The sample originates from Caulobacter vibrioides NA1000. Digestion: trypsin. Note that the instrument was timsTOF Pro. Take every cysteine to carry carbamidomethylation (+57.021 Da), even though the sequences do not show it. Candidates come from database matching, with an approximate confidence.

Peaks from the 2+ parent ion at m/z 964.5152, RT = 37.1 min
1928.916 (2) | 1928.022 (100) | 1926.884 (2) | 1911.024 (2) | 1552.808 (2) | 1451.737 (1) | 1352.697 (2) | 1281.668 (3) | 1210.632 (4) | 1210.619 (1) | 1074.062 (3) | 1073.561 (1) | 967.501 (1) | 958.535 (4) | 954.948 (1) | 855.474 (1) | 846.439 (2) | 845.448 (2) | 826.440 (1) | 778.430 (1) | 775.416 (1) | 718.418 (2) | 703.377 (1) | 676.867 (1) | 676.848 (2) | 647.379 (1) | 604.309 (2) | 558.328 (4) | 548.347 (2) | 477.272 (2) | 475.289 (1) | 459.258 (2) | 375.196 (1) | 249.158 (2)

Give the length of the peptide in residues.
Number of residues: 18.

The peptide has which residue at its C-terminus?
R = arginine.

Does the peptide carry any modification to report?
No.

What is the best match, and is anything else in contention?
1. YLVTVAAHDLAAVQTAER - 99%

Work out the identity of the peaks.
249.158 → a2
375.196 → y3
459.258 → b4-H2O
477.272 → b4
558.328 → b5-H2O
604.309 → y5
647.379 → b6
676.848 → y13^2+
703.377 → y6
718.418 → b7
826.440 → y16^2+
845.448 → y8
855.474 → b8
958.535 → y9
1073.561 → y10
1210.619 → y11
1281.668 → y12
1352.697 → y13
1552.808 → y15
1928.022 → p

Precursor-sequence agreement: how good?
Theory gives m/z 964.5154; the error is then -0.2 ppm.

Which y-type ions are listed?
y3, y5, y6, y8, y9, y10, y11, y12, y13, y15 and y16.